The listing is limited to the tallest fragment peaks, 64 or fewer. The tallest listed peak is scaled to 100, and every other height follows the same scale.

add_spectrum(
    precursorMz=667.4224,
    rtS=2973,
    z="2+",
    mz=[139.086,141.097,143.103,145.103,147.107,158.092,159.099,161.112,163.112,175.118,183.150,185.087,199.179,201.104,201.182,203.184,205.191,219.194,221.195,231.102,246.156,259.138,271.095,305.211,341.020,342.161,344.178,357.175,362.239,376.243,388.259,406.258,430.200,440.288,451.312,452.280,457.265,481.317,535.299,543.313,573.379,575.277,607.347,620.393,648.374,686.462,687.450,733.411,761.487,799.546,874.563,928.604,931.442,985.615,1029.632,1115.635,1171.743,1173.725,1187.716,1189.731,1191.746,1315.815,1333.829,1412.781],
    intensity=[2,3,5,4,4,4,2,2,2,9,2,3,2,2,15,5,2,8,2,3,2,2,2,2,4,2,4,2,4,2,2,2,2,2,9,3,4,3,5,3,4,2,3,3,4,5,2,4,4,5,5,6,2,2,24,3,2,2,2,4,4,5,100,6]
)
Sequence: [+304.2054]-TEIIILATR
ID confidence: high
Mods: an iTRAQ 8-plex tag on the N-terminus
Molecular formula: C53[13C]7H108N15[15N]O17
Theoretical neutral mass: 1332.8284 Da
Precursor error: +1.4 ppm
Cleavages seen: 6 of 8
Protein match: Small ribosomal subunit protein uS3 (RPS3, P23396)
Order not shown by the fragments: L6-T8
Fragment ions: y1-NH3 158.092; y1 175.118; y2-NH3 259.138; cleaved tag 305.211; b1 406.258; b2 535.299; y5 573.379; a3 620.393; b3 648.374; y6 686.462; y7 799.546; b5 874.563

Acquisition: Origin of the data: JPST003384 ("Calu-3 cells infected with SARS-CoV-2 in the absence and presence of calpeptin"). Source species: Homo sapiens. Recorded for this sample: strain: Calu-3; material: cells. The digestion used trypsin. The spectra were recorded on TripleTOF 5600.